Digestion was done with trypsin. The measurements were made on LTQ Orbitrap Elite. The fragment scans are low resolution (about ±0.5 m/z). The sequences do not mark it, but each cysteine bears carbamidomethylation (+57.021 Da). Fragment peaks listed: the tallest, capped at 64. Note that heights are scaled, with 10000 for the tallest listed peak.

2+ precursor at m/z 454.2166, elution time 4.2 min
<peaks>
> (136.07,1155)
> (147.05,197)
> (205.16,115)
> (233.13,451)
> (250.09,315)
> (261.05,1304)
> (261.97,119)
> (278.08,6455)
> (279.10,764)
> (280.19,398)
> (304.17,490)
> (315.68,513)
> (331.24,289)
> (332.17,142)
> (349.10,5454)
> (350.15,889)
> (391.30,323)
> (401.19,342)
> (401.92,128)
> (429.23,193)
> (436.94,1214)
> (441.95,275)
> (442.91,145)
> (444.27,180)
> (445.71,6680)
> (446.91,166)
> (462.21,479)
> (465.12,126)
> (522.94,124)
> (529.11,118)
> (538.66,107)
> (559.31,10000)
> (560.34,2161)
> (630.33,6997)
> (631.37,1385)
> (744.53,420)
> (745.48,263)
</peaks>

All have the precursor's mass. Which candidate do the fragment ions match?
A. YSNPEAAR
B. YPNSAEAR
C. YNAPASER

Best fit: C
Matched b and y fragment ions: 2 for A, 3 for B and 11 for C.

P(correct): 0.99
Peak labels: 559.31: y5; 630.33: y6; 278.08: b2; 349.10: b3; 560.34: y5 M+1; 631.37: y6 M+1; 261.05: b2-NH3; 350.15: b3 M+1; 315.68: y6++; 304.17: y2; 462.21: y4; 391.30: y3; 250.09: a2; 331.24: b3-H2O